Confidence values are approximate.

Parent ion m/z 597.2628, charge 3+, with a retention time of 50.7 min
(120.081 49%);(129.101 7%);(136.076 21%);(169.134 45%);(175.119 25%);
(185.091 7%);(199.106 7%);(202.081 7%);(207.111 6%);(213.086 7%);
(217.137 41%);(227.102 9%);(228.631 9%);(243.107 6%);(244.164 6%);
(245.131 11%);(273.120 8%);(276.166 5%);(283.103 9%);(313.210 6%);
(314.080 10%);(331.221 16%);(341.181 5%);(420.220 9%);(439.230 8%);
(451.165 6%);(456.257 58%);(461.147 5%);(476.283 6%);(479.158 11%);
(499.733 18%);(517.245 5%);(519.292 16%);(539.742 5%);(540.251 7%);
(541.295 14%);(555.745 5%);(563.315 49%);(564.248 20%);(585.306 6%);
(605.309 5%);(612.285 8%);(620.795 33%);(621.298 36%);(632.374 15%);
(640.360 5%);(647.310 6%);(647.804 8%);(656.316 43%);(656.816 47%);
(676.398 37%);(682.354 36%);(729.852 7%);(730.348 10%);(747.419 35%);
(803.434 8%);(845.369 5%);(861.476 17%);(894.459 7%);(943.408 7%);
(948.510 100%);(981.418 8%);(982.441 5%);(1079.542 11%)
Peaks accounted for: imm. F 120.081; y1 175.119; y2-H2O 313.210; b3-H2O 314.080; y2 331.221; a4 451.165; b4-H2O 461.147; b4 479.158; y8²⁺ 499.733; y9-NH3²⁺ 555.745; y9²⁺ 564.248; y10-NH3²⁺ 612.285; y10²⁺ 620.795; y10²⁺ M+1 621.298; y11-H2O²⁺ 647.310; y11-NH3²⁺ 647.804; y11²⁺ 656.316; y11²⁺ M+1 656.816; y12²⁺ 729.852; y12²⁺ M+1 730.348
What it could be:
  C[+39.9949]TSFALESC[+57.0215]AHPDRR - 0.70

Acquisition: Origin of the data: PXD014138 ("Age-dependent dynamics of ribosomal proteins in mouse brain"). Organism: Mus musculus. Sample details: strain: CD-1 IGS. Proteins were digested with trypsin. Acquisition was done on Orbitrap Fusion.